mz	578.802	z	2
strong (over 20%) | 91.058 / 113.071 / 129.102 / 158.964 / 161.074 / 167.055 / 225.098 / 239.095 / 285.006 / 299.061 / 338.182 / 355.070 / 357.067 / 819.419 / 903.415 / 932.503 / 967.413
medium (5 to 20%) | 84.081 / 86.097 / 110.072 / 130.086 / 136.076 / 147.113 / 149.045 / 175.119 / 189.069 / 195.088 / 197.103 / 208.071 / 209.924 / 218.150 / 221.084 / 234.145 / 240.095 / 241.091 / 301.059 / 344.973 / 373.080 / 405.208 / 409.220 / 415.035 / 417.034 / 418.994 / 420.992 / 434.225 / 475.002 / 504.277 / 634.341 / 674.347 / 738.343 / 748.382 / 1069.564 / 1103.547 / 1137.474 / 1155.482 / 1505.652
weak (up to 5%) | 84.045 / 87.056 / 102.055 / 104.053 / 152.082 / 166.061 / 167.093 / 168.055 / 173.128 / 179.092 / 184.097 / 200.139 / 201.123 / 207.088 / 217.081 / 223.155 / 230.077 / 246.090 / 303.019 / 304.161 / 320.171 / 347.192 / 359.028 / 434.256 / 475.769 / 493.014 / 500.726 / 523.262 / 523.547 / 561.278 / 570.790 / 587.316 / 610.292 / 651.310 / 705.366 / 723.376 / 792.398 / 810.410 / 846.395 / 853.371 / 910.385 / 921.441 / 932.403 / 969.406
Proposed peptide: SHLANSLSEAK, 0.99
Elemental formula: C48H81N15O18
Calculated mass: 1155.5884 Da
Bonds covered: 10 of 10
Protein match: Succinyl-CoA ligase (ADP-forming) beta subunit (sucC, A0A060HDX2)
Protein positions: 27-37
Fragment annotation: [(84.045, "imm E-H2O"), (84.081, "imm K-NH3"), (86.097, "imm L/I"), (87.056, "imm N"), (102.055, "imm E"), (110.072, "imm H"), (129.102, "y1-H2O+"), (130.086, "y1-NH3+"), (147.113, "y1+"), (197.103, "a2+"), (200.139, "y2-H2O+"), (201.123, "y2-NH3+"), (207.088, "b2-H2O+"), (218.150, "y2+"), (225.098, "b2+"), (320.171, "b3-H2O+"), (338.182, "b3+"), (347.192, "y3+"), (409.220, "b4+"), (434.225, "y4+"), (523.262, "b5+"), (610.292, "b6+"), (634.341, "y6+"), (705.366, "b7-H2O+"), (723.376, "b7+"), (748.382, "y7+"), (792.398, "b8-H2O+"), (810.410, "b8+"), (819.419, "y8+"), (921.441, "b9-H2O+"), (932.503, "y9+"), (1069.564, "y10+")]

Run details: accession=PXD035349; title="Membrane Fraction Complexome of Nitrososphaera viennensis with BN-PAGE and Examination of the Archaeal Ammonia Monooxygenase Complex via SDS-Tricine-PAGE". Biological source: Nitrososphaera viennensis EN76. The sample: strain: EN76; material: membrane fraction; medium: freshwater medium with ammonium chloride and pyruvate; setting: continuous bioreactor culture; extract: n-dodecyl-beta-D-maltoside solubilised membrane proteins, gel bands. The sample was digested using trypsin. Instrument | Q Exactive HF. The software merged each recognised isotope cluster into one peak at charge 1.